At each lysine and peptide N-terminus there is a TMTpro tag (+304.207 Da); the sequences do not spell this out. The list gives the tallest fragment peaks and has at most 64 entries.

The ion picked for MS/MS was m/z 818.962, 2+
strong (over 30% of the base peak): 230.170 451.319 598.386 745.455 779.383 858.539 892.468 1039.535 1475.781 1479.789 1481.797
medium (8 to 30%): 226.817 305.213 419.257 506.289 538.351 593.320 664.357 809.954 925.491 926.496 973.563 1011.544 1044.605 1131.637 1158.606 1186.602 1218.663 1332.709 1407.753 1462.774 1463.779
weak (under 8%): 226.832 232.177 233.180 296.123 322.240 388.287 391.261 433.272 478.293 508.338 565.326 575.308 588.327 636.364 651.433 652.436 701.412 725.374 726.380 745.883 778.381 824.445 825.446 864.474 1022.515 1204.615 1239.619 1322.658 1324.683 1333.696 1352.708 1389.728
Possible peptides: {"NSSADLFFK": 0.99}
Elemental formula: C63[13C]14H119N13[15N]4O21
Share of listed intensity explained: 59%
Taxon: Bdellovibrio bacteriovorus
Measured neutral mass: 1635.909 Da
Identified fragments: 305.21 [tag ion], 391.26 [a1], 419.26 [b1], 451.32 [y1], 478.29 [a2], 506.29 [b2], 565.33 [a3], 575.31 [b3-H2O], 593.32 [b3], 598.39 [y2], 636.36 [a4], 664.36 [b4], 745.46 [y3], 779.38 [b5], 809.95 [precursor-H2O++], 858.54 [y4], 864.47 [a6], 892.47 [b6], 973.56 [y5], 1011.54 [a7], 1022.52 [b7-NH3], 1039.54 [b7], 1044.61 [y6], 1131.64 [y7], 1158.61 [a8], 1186.60 [b8], 1218.66 [y8]
Likely interfering peptide: FSGEVTPESLHAAGLISK (3+), giving 538.35 [y2], 651.43 [y3], 725.37 [b4], 824.45 [b5], 925.49 [b6]

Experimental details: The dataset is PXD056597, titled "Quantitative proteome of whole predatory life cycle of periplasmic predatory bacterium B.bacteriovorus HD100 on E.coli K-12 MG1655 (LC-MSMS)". Biological source: Bdellovibrio bacteriovorus HD100. Experimental condition: strain: HD100 and K-12 MG1655; material: cell pellet; genotype: wild type; medium: Ca/HEPES buffer. Protease for the digest: trypsin. Source instrument: Orbitrap Fusion Lumos.